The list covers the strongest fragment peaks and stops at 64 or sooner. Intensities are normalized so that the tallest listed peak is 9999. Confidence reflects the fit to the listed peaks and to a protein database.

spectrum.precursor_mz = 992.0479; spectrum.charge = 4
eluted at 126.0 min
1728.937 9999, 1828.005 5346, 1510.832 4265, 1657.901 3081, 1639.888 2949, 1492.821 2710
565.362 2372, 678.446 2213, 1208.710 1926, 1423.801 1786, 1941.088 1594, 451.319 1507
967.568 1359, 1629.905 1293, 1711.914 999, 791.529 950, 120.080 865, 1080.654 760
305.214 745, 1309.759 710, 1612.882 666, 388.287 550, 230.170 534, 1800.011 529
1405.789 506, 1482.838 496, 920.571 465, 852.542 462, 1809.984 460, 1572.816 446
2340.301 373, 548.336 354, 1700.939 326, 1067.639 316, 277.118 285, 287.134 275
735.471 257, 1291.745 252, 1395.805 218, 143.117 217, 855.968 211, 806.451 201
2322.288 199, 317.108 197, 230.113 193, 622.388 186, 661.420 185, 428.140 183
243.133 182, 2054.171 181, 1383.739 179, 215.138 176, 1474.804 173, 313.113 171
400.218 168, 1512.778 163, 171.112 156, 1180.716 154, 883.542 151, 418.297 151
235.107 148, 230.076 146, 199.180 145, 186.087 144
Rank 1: [+304.2071]-K[+304.2071]DDLQTNSFAVLLTQGLESNDFEILNK[+304.2071] [99%]
Modified residues: a TMTpro tag on the N-terminus, a TMTpro tag on K1 and a TMTpro tag on K27; Calculated monoisotopic mass: 3964.1615 Da; Mass error: +0.3 ppm; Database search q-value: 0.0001; Protein's organism: Mus musculus; Order not shown by the fragments: K1-D2, T14-G16, S19-D21
Annotated peaks:
| m/z | ion |
|---|---|
| 120.08 | imm F |
| 143.12 | int(AV-CO) |
| 171.11 | int(AV) |
| 186.09 | int(QG) |
| 215.14 | int(LT) |
| 230.08 | int(ND) |
| 230.11 | int(QT) |
| 235.11 | int(SF) |
| 243.13 | int(LE) |
| 277.12 | int(FE) |
| 287.13 | int(TQG) |
| 305.21 | cleaved tag |
| 317.11 | int(SND) |
| 400.22 | int(LTQG) |
| 451.32 | y1+ |
| 548.34 | y2-NH3+ |
| 565.36 | y2+ |
| 661.42 | y3-NH3+ |
| 678.45 | y3+ |
| 791.53 | y4+ |
| 852.54 | b2+ |
| 855.97 | b10-H2O++ |
| 920.57 | y5+ |
| 967.57 | b3+ |
| 1067.64 | y6+ |
| 1080.65 | b4+ |
| 1180.72 | a5+ |
| 1208.71 | b5+ |
| 1309.76 | b6+ |
| 1383.74 | y9+ |
| 1395.81 | a7+ |
| 1405.79 | b7-H2O+ |
| 1423.80 | b7+ |
| 1482.84 | a8+ |
| 1492.82 | b8-H2O+ |
| 1510.83 | b8+ |
| 1512.78 | y10+ |
| 1629.91 | a9+ |
| 1639.89 | b9-H2O+ |
| 1657.90 | b9+ |
| 1700.94 | a10+ |
| 1711.91 | b10-NH3+ |
| 1728.94 | b10+ |
| 1800.01 | a11+ |
| 1809.98 | b11-H2O+ |
| 1828.01 | b11+ |
| 1941.09 | b12+ |
| 2054.17 | b13+ |
| 2322.29 | b16-H2O+ |
| 2340.30 | b16+ |

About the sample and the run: Biological source: Mus musculus. Recorded for this sample: material: chondrocytes; extract: total protein (unenriched); fraction: 10. Enzyme used for proteolysis: trypsin. Instrument | Orbitrap Fusion Lumos.